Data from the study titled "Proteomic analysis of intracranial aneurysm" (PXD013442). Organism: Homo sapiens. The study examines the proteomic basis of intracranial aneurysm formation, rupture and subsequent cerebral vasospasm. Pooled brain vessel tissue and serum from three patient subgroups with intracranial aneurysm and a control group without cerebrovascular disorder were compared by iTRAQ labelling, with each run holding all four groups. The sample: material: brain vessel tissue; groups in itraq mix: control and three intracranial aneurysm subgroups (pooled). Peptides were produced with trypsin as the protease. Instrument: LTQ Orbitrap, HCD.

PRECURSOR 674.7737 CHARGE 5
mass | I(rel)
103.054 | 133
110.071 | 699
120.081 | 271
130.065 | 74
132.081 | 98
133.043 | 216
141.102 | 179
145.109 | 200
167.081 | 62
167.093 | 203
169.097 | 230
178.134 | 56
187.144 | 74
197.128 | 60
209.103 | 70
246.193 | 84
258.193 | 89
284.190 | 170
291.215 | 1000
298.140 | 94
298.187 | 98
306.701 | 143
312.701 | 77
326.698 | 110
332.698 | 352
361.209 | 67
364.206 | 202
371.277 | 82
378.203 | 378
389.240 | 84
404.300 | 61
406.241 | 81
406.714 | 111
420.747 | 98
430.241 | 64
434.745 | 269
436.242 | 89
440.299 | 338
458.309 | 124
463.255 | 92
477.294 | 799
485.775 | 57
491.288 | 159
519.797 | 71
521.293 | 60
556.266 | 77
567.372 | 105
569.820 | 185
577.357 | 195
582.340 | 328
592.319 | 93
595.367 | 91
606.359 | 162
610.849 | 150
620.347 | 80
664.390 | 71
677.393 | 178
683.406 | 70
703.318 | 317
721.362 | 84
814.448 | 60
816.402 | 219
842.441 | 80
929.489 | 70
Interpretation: [+144.1021]-LLSHC[+57.0215]LLVTLAAHLPAEFTPAVH[+57.0215]ASLDK[+144.1021] (70%)
Neutral mass: 3368.832 Da
Peak labels: 110.071 [immonium H]; 120.081 [immonium F]; 133.043 [immonium C(cam)]; 141.102 [internal PA-CO]; 145.109 [whole tag]; 169.097 [internal PA]; 209.103 [internal AH]; 258.193 [b1]; 291.215 [y1]; 298.140 [internal PAE]; 298.187 [b4^2]; 371.277 [b2]; 378.203 [b5^2]; 406.241 [y2]; 434.745 [b6^2]; 436.242 [y6^2]; 440.299 [b3-H2O]; 458.309 [b3]; 485.775 [y7^2]; 491.288 [b7^2]; 521.293 [y8^2]; 567.372 [a4]; 569.820 [y9^2]; 577.357 [b4-H2O]; 582.340 [b9-H2O^2]; 595.367 [b4]; 606.359 [y4]; 620.347 [y10^2]; 677.393 [y5]; 683.406 [b11^2]; 842.441 [y14^2]